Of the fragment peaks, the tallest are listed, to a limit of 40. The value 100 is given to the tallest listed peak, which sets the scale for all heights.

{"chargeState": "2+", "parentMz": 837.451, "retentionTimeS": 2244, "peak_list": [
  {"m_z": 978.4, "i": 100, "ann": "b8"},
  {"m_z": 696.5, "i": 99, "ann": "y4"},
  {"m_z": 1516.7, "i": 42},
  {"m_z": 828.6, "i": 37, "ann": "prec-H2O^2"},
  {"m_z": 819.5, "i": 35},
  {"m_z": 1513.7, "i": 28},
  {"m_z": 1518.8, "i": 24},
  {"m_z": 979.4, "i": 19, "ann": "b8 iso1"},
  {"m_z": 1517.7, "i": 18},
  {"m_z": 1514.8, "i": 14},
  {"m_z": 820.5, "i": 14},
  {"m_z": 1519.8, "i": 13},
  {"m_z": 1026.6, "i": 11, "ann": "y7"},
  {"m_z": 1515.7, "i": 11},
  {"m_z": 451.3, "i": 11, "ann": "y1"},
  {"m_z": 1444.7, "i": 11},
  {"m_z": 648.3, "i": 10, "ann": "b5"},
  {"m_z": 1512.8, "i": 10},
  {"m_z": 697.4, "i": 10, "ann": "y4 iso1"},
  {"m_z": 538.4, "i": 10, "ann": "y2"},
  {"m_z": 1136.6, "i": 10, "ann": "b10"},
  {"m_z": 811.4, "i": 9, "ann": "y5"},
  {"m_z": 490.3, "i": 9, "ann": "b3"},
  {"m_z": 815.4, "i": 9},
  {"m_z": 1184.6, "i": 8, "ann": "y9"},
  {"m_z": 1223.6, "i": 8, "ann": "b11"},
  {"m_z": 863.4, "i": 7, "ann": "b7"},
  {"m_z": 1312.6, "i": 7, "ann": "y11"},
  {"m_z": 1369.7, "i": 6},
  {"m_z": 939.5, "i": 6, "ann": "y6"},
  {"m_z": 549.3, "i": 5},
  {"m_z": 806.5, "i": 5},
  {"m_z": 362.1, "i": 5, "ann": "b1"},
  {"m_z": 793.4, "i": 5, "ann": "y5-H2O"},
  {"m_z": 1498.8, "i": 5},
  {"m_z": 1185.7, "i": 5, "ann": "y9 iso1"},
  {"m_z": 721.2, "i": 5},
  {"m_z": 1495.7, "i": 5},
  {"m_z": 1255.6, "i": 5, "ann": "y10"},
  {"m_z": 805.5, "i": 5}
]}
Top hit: [+304.2071]-GGAGTSQDGTSK[+304.2071]
Match probability: 99%
Next best: none close
Mods: a TMTpro tag on the N-terminus and a TMTpro tag on K12
Chemical formula: C56[13C]14H118N16[15N]4O26
Bond coverage: 9 of 11
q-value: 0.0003
Protein match: Nuclear RNA export factor 1 (NXF1, Q9UBU9)
Location: 106-117

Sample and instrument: The analysed material came from Homo sapiens. Sample details: strain: HEK293; material: streptavidin pulldown of cell lysate; extract: biotinylated proteins (BASU proximity labelling, streptavidin enrichment); mixed conditions: ZIKV sfRNA-BoxB or control RNA motif, Zika virus or mock infection. The protease here was trypsin. Run on Q Exactive HF, fragmented with CID. Fragment masses are of low resolution, good to about 0.5 m/z.